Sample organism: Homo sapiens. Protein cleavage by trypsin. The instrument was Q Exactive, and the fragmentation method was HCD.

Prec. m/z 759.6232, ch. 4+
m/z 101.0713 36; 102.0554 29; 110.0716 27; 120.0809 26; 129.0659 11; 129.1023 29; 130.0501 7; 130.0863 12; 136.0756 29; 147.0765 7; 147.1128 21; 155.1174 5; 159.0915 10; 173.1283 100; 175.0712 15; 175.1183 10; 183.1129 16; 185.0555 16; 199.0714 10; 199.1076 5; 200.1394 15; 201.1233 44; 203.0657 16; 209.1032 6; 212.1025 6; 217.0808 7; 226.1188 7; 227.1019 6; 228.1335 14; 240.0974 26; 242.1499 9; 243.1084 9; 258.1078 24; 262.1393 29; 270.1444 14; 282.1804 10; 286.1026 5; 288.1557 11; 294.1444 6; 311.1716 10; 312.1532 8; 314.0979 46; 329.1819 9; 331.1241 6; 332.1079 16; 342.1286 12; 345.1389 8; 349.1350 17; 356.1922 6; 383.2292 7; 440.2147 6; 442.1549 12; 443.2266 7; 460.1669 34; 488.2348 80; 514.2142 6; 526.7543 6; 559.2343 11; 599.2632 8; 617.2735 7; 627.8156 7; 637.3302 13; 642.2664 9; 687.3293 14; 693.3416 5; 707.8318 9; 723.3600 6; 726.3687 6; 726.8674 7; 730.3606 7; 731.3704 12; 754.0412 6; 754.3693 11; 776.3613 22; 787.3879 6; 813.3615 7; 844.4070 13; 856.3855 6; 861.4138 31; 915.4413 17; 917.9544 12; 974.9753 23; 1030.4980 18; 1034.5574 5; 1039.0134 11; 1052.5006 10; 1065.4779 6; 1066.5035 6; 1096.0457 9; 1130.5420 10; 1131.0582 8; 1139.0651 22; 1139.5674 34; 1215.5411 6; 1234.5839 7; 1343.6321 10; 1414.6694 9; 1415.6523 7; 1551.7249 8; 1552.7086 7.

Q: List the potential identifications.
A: DSEQVTVSLQNLGIHAGAYHANLEPEDK, 99%

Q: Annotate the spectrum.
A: imm Q (101.0713); imm E (102.0554); imm H (110.0716); internal AG (129.0659); y1-H2O (129.1023); y1-NH3 (130.0863); imm Y (136.0756); y1 (147.1128); internal VT-CO (173.1283); a2 (175.0712); internal VT-H2O (183.1129); b2-H2O (185.0555); internal SE-H2O (199.0714); internal EP-CO (199.1076); internal QV-CO (200.1394); internal VT (201.1233); b2 (203.0657); internal HA (209.1032); internal SE (217.0808); internal EP (227.1019); internal QV (228.1335); internal EQ-H2O (240.0974); internal LQ (242.1499); internal QN (243.1084); internal EQ (258.1078); y2 (262.1393); internal TVS-H2O (270.1444); internal TVS (288.1557); internal QVT-H2O (311.1716); b3-H2O (314.0979); internal QVT (329.1819); b3 (332.1079); internal PED (342.1286); internal SEQ (345.1389); internal LQN (356.1922); b4-H2O (442.1549); internal SLQN (443.2266); b4 (460.1669); y4 (488.2348); y9^2 (526.7543); b5 (559.2343); y5-H2O (599.2632); y5 (617.2735); b6-H2O (642.2664); y13^2 (707.8318); y6 (730.3606); y14^2 (776.3613); y7 (844.4070); y16^2 (861.4138); y8 (915.4413); y17^2 (917.9544); y18^2 (974.9753); y19-NH3^2 (1030.4980); y19^2 (1039.0134); y9 (1052.5006); y21-NH3^2 (1130.5420); y21^2 (1139.0651); y21^2 13C (1139.5674); y12 (1343.6321); y13 (1414.6694); y14 (1551.7249)

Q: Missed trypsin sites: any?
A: There are none.

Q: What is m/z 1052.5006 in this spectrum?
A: At m/z 1052.5006 the ion is y9, which denotes the last 9 residues (HANLEPEDK), charge 1+.

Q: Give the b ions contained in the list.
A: b2, b3, b4 and b5.

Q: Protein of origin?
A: ATP-dependent DNA helicase Q1 (RECQL, P46063), residues 326 to 353.